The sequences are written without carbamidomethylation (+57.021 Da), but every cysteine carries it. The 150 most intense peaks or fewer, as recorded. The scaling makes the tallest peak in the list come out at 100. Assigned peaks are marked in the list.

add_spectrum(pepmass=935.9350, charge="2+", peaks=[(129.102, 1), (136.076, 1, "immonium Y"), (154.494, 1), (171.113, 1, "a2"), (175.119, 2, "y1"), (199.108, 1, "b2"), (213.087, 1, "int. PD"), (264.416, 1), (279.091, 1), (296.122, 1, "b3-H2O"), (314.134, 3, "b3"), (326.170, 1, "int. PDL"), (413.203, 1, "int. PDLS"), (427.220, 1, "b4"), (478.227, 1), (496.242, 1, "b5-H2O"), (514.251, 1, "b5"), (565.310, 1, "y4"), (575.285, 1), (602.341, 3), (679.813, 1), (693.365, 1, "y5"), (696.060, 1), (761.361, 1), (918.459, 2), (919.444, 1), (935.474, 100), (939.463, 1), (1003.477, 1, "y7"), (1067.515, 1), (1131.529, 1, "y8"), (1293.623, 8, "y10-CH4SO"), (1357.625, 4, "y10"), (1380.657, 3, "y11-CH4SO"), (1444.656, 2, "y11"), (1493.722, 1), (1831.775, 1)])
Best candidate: TPDLSPEQYM[+15.9949]QYNIR
Chance of being right: 99%
Modifications: oxidation on M10; Chemical formula: C81H123N21O28S; Calculated monoisotopic mass: 1869.8567 Da; Mass error: -0.7 ppm; Share of listed intensity explained: 21%; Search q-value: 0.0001; Protein: DNA polymerase (LOC113492873, A0A7E5VDK4); Residues: 954-968; Taxon: Trichoplusia ni; Measured neutral mass: 1869.855 Da; Stretches of unproven order: T1-P2, P6-E7, Y9-M10, Y12-I14

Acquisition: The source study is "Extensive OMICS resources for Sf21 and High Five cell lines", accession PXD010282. The study's record names Spodoptera frugiperda and Trichoplusia ni. Conditions of this sample: strain: High Five; material: cells; extract: tryptic peptides, high pH reversed-phase prefractionated; method: MaxQuant Andromeda peak list, HCD FTMS. Digestion enzyme: trypsin. Charge deconvolution was applied to those fragments whose charge was readable.